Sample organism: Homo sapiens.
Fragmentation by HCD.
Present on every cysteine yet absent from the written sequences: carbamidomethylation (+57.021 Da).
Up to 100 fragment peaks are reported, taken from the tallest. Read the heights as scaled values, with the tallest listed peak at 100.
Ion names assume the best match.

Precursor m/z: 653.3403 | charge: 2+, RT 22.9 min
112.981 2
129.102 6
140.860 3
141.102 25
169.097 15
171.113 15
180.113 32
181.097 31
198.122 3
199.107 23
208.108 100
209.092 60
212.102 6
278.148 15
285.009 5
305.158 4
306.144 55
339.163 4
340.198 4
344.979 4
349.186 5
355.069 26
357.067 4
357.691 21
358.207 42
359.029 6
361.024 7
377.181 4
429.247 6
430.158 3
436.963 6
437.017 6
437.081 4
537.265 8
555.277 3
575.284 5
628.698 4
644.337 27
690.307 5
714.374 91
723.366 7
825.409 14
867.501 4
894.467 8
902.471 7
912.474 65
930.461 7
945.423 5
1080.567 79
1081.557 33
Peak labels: [(358.207, "y3+"), (429.247, "y4+"), (714.374, "y7+"), (357.691, "y7++"), (912.474, "y9+"), (1080.567, "y11+"), (129.102, "y1-H2O+"), (340.198, "y3-H2O+"), (894.467, "y9-H2O+"), (208.108, "b2-H2O+"), (209.092, "b2-NH3+"), (305.158, "b3-H2O+"), (306.144, "b3-NH3+"), (377.181, "b4-NH3+"), (575.284, "b6-NH3+"), (930.461, "b10-H2O+"), (198.122, "a2+"), (644.337, "precursor-H2O++"), (141.102, "int(PA-CO)"), (169.097, "int(PA)"), (171.113, "int(PT-CO)"), (181.097, "int(PT-H2O)"), (199.107, "int(PT)"), (212.102, "int(PN)"), (555.277, "int(PTPTSA)")]
Plausible peptides:
#1 QPPAPTPTSAPNK [good, 90%]
PTMs: none
Elemental formula: C57H92N16O19
Theoretical neutral mass: 1304.6725 Da
Error: -4.9 ppm
Explained intensity: 76%
Bond coverage: 5 of 12
Protein match: AT-rich interactive domain-containing protein 3A (ARID3A, Q99856)
Taxon: Homo sapiens
Observed mass: 1304.666 Da